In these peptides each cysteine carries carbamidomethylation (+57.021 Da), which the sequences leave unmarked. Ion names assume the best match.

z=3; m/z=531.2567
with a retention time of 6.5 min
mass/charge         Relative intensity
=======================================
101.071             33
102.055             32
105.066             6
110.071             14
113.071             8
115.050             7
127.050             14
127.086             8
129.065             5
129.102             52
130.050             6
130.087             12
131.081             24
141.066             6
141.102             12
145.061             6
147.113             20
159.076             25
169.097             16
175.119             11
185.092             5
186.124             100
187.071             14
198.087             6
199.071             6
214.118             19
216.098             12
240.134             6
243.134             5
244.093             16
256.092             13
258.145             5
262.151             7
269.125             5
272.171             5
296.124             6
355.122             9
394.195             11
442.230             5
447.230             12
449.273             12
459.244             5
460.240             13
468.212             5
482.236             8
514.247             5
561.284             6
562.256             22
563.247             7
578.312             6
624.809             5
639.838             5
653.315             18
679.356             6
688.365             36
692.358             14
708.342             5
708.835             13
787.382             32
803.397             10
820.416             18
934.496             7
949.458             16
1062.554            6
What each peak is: 147.113 -> y1 | 449.273 -> y4 | 578.312 -> y5 | 692.358 -> y6 | 820.416 -> y7 | 949.458 -> y8 | 624.809 -> y11²⁺ | 653.315 -> y12²⁺ | 159.076 -> b2 | 129.102 -> y1-H2O | 130.087 -> y1-NH3 | 561.284 -> y5-NH3 | 803.397 -> y7-NH3 | 708.342 -> y13-H2O²⁺ | 708.835 -> y13-NH3²⁺ | 141.066 -> b2-H2O | 269.125 -> b3-H2O | 131.081 -> a2 | 244.093 -> int. GGE | 101.071 -> Imm-Q | 102.055 -> Imm-E
Leading candidate: ASQGGELEQNESSKK
Certainty: confident
Other candidates: none found
Calculated mass: 1590.7485 Da; Intensity explained: 40%; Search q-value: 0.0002; From protein: Selenocysteine insertion sequence-binding protein 2 (Secisbp2, Q3U1C4); Protein positions: 366-380

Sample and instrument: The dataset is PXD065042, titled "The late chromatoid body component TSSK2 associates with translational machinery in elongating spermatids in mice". Sample organism: Mus musculus. Recorded for this sample: strain: C57BL/6; material: testis lysate; treatment: anti-TSSK2 immunoprecipitation; extract: co-immunoprecipitation on Protein G beads. Protease used: trypsin. Instrument = Q Exactive HF; fragmentation = HCD.